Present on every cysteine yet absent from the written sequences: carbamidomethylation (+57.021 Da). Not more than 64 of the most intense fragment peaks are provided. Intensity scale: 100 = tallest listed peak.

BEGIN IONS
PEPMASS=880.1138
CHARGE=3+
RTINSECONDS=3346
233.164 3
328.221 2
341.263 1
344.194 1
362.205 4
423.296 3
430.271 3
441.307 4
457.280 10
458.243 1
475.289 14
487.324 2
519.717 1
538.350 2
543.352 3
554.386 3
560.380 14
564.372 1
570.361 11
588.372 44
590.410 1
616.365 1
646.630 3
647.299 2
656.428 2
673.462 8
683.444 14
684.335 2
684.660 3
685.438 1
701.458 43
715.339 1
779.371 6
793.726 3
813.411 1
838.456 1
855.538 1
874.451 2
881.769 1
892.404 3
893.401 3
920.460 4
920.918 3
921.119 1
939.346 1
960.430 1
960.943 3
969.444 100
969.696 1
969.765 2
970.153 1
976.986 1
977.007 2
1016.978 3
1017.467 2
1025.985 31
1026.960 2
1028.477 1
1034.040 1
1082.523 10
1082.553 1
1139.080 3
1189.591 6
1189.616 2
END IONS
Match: FITLLLPGGAQTAVRPGS[Phospho]PSTSTMR
Match probability: 0.85
Chemical formula: C112H189N32O37PS
Source protein: Transformation/transcription domain-associated protein (TRRAP, Q9Y4A5)
Position in protein: 1611-1635
Taxon: Homo sapiens
Peak labels: 969.444 y19++, 588.372 b5, 701.458 b6, 1025.985 y20++, 560.380 a5, 475.289 b4, 683.444 b6-H2O, 570.361 b5-H2O, 1082.523 y21++, 457.280 b4-H2O, 673.462 a6, 779.371 y7, 1189.591 y23++, 362.205 b3, 920.460 y19-H3PO4++, 441.307 int ITLL, 920.918 y18++, 1016.978 y20-H2O++, 233.164 a2, 892.404 y17++, 1139.080 y22++, 977.007 y20-H3PO4++, 1017.467 y20-NH3++, 328.221 int ITL, 960.430 y19-H2O++, 855.538 b8, 344.194 b3-H2O

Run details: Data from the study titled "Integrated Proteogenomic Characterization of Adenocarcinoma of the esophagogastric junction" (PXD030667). Taxonomy: Homo sapiens. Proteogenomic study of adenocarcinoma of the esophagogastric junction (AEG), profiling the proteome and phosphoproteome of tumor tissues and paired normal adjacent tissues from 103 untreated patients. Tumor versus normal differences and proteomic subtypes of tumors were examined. Digestion was done with trypsin. Instrument: autoflex.